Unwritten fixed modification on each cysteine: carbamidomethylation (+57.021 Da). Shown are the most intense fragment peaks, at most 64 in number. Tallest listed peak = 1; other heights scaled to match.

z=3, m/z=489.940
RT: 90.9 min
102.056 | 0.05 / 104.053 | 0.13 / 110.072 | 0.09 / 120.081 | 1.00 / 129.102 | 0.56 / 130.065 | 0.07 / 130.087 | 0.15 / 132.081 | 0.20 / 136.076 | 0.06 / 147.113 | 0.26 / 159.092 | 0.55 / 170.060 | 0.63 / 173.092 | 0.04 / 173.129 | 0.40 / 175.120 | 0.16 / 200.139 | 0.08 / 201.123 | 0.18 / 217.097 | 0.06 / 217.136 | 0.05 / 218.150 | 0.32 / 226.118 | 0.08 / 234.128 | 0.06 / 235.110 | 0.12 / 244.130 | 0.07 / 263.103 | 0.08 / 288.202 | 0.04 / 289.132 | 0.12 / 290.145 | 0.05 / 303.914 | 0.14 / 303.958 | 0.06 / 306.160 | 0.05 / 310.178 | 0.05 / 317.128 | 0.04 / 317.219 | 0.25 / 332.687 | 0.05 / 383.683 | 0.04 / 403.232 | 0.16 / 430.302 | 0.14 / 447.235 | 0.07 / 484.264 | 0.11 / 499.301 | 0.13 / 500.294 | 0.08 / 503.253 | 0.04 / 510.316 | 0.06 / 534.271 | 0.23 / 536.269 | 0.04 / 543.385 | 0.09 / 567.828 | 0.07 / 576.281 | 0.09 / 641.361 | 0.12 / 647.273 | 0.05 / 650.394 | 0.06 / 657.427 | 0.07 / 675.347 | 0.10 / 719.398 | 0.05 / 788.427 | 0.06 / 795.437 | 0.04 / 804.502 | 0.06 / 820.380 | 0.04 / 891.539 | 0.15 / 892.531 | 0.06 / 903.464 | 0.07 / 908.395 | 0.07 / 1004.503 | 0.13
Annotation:
120.081: immonium F
129.102: y1-H2O+
130.087: y1-NH3+
147.113: y1+
159.092: immonium W
200.139: y2-H2O+
201.123: y2-NH3+
217.097: internal-SF-H2O
218.150: y2+
235.110: internal-SF
244.130: internal-DK
263.103: internal-FD
306.160: a2+
317.219: y3+
430.302: y4+
484.264: p-NH3+++
510.316: y9++
543.385: y5+
567.828: y10++
641.361: y11++
647.273: b5-NH3+
657.427: y6+
804.502: y7+
891.539: y8+
908.395: b7-NH3+
Candidates, best first:
* WFDKSFNLIVAK (prob. 0.99)
Calculated mass: 1466.7922 Da | Organism: Mus musculus | Observed mass: 1466.798 Da | Stretches of unproven order: none

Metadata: Species sampled: Mus musculus. Sample conditions: genotype: wild type; health: healthy. Enzymatic digestion was performed using trypsin. Spectra were acquired by HCD fragmentation; the instrument was Q Exactive HF-X.